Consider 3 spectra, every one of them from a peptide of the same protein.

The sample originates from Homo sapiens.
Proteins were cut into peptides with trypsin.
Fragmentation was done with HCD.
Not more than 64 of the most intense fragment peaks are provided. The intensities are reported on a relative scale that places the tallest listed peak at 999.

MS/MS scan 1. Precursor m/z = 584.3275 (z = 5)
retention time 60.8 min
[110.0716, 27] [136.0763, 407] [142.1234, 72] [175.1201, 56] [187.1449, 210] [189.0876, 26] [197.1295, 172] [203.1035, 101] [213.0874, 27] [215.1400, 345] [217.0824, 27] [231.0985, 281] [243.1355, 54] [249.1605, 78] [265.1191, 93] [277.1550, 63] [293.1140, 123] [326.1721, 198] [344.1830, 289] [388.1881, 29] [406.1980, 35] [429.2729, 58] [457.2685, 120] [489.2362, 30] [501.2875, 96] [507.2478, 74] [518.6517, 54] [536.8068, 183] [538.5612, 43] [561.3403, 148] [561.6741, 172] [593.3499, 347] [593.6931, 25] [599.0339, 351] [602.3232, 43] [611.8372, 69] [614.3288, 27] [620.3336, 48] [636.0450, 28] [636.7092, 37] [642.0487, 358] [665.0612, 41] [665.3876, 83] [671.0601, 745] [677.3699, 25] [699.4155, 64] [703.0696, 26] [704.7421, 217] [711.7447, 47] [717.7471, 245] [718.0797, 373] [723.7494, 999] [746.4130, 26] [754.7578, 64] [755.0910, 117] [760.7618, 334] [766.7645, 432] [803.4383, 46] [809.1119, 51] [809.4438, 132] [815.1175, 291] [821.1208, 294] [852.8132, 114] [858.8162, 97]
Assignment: ITEIYEGTSEIQRLVIAGHLLRSYR
Estimated probability: 0.99
Peak annotations: 175.1201 = y1, 501.2875 = y8++, 536.8068 = y9++, 593.3499 = y10++, 518.6517 = y13+++, 561.3403 = y14+++, 599.0339 = y15+++, 642.0487 = y16+++, 671.0601 = y17+++, 704.7421 = y18+++, 723.7494 = y19+++, 766.7645 = y20+++, 821.1208 = y21+++, 858.8162 = y22+++, 215.1400 = b2, 344.1830 = b3, 457.2685 = b4, 620.3336 = b5, 677.3699 = y5-NH3, 197.1295 = b2-H2O, 326.1721 = b3-H2O, 602.3232 = b5-H2O, 187.1449 = a2, 429.2729 = a4, 189.0876 = internal TS, 203.1035 = internal TE-CO, 213.0874 = internal TE-H2O, 217.0824 = internal SE, 231.0985 = internal TE, 243.1355 = internal EI, 249.1605 = internal IY-CO, 265.1191 = internal YE-CO, 277.1550 = internal IY, 293.1140 = internal YE, 388.1881 = internal EIY-H2O, 406.1980 = internal EIY, 507.2478 = internal TEIY, 110.0716 = imm(H), 136.0763 = imm(Y), 561.6741 = y14+++ isotope

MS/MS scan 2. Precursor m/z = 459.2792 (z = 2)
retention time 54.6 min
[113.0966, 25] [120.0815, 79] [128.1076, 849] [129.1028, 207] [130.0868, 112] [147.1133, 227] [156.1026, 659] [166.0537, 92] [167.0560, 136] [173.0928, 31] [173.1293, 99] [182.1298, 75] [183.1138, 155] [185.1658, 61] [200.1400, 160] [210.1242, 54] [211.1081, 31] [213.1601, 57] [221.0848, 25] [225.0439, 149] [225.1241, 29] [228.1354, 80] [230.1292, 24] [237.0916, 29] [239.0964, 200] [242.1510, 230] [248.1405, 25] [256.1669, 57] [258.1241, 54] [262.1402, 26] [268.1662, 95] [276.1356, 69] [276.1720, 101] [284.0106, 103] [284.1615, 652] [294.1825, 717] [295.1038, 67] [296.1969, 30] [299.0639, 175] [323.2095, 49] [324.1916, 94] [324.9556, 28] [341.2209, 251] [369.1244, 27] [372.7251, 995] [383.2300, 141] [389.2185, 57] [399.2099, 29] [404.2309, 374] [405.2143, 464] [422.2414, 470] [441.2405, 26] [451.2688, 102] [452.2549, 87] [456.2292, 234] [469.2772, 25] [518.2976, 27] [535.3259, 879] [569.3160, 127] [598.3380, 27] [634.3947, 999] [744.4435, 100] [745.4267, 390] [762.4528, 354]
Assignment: [Acetyl]-LQVIQFK
Estimated probability: 0.99
Peak annotations: 147.1133 = y1, 294.1825 = y2, 422.2414 = y3, 535.3259 = y4, 268.1662 = y4++, 634.3947 = y5, 762.4528 = y6, 156.1026 = b1, 284.1615 = b2, 383.2300 = b3, 129.1028 = y1-H2O, 130.0868 = y1-NH3, 276.1720 = y2-H2O, 404.2309 = y3-H2O, 405.2143 = y3-NH3, 518.2976 = y4-NH3, 745.4267 = y6-NH3, 128.1076 = a1, 256.1669 = a2, 185.1658 = internal VI-CO, 200.1400 = internal QV-CO, 213.1601 = internal VI, 228.1354 = internal QV, 242.1510 = internal IQ, 248.1405 = internal QF-CO, 276.1356 = internal QF, 341.2209 = internal QVI, 389.2185 = internal IQF, 469.2772 = internal QVIQ, 120.0815 = imm(F)

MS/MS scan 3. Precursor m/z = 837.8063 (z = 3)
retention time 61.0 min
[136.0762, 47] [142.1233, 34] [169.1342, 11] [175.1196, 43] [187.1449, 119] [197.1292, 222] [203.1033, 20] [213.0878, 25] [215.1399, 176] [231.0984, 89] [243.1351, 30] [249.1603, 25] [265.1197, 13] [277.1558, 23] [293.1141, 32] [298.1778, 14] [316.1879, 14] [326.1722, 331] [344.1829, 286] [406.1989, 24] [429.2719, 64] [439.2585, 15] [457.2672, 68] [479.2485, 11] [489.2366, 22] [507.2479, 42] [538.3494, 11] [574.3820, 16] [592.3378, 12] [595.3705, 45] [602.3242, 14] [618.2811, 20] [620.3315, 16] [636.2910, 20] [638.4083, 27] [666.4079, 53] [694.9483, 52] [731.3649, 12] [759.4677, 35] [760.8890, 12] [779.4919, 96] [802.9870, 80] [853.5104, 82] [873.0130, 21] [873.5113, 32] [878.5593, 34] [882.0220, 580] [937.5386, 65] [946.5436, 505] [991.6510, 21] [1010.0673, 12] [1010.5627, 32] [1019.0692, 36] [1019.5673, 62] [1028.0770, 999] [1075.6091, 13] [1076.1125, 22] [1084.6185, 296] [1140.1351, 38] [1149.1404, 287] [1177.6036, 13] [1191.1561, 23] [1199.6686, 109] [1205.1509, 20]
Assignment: ITEIYEGTSEIQRLVIAGHLLR
Estimated probability: 0.99
Peak annotations: 175.1196 = y1, 538.3494 = y4, 595.3705 = y5, 666.4079 = y6, 779.4919 = y7, 878.5593 = y8, 991.6510 = y9, 574.3820 = y10++, 638.4083 = y11++, 694.9483 = y12++, 759.4677 = y13++, 802.9870 = y14++, 853.5104 = y15++, 882.0220 = y16++, 946.5436 = y17++, 1028.0770 = y18++, 1084.6185 = y19++, 1149.1404 = y20++, 1199.6686 = y21++, 215.1399 = b2, 344.1829 = b3, 457.2672 = b4, 620.3315 = b5, 760.8890 = b13++, 873.0130 = y16-H2O++, 873.5113 = y16-NH3++, 937.5386 = y17-H2O++, 1019.0692 = y18-H2O++, 1019.5673 = y18-NH3++, 1075.6091 = y19-H2O++, 1076.1125 = y19-NH3++, 1140.1351 = y20-H2O++, 1191.1561 = y21-NH3++, 197.1292 = b2-H2O, 326.1722 = b3-H2O, 439.2585 = b4-H2O, 602.3242 = b5-H2O, 731.3649 = b6-H2O, 187.1449 = a2, 316.1879 = a3, 429.2719 = a4, 592.3378 = a5, 203.1033 = internal TE-CO, 213.0878 = internal TE-H2O, 231.0984 = internal TE, 243.1351 = internal EI, 249.1603 = internal IY-CO, 265.1197 = internal YE-CO, 277.1558 = internal IY, 293.1141 = internal YE, 406.1989 = internal EIY, 507.2479 = internal TEIY, 136.0762 = imm(Y)

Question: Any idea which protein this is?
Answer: Short-chain specific acyl-CoA dehydrogenase, mitochondrial (ACADS, P16219).

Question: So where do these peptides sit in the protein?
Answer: LQVIQFK (307-313), ITEIYEGTSEIQRLVIAGHLLR (387-408), ITEIYEGTSEIQRLVIAGHLLRSYR (387-411).

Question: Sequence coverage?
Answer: The peptides include 32 of the 412 residues of the protein (8%).